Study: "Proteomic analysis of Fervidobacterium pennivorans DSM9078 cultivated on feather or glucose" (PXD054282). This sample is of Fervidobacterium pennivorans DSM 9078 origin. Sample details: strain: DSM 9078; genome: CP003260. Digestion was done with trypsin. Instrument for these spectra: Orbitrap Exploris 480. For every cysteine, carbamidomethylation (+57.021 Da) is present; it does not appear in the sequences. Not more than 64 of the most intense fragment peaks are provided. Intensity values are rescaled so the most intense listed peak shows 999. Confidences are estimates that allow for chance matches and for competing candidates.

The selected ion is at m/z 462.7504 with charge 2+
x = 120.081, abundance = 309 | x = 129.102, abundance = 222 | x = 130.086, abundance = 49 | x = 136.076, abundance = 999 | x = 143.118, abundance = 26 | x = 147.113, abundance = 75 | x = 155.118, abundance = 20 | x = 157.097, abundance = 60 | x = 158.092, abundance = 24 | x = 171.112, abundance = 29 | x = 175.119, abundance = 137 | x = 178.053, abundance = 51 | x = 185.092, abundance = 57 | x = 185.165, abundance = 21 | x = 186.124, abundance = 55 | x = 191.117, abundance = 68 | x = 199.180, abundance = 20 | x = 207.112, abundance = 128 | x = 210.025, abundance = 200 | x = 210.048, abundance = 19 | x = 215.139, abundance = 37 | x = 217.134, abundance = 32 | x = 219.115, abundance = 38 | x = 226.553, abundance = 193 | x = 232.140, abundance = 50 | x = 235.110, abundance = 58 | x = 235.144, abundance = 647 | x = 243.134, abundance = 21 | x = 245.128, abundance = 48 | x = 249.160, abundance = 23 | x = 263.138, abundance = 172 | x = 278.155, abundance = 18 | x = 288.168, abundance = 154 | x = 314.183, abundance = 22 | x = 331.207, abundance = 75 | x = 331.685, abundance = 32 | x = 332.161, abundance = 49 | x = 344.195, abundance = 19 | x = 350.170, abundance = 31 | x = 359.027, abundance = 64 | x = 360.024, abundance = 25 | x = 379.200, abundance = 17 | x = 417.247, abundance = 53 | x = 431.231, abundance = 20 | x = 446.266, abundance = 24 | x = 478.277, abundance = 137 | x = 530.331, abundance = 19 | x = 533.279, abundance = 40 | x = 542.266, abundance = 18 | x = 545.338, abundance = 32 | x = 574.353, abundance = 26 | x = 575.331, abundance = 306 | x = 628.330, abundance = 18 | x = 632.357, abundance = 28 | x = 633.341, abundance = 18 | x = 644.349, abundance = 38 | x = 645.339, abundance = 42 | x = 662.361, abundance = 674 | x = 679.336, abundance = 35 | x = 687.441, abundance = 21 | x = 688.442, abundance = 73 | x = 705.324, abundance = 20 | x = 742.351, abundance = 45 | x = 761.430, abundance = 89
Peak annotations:
m/z 175.119: y1 +R
m/z 232.140: y2 +G
m/z 331.207: y3 +V
m/z 478.277: y4 +F
m/z 575.331: y5 +P
m/z 288.168: y5(2+)
m/z 662.361: y6 +S
m/z 331.685: y6(2+)
m/z 761.430: y7 +V
m/z 263.138: b2 +YV
m/z 350.170: b3 +S
m/z 158.092: y1-17
m/z 314.183: y3-17
m/z 644.349: y6-18
m/z 645.339: y6-17
m/z 245.128: b2-18
m/z 332.161: b3-18
m/z 235.144: a2
m/z 129.102: internal VG-28
m/z 157.097: internal VG
m/z 185.092: internal SP
m/z 344.195: internal PFV
m/z 431.231: internal VSPF
m/z 120.081: immonium F
m/z 136.076: immonium Y
Best match: YVSPFVGR
Certainty: 99%
Other candidates: none
Elemental formula: C44H65N11O11
Calculated mass: 923.4865 Da
Mass error: -0.3 ppm
Share of listed intensity explained: 72%
Bond coverage: 7 of 7
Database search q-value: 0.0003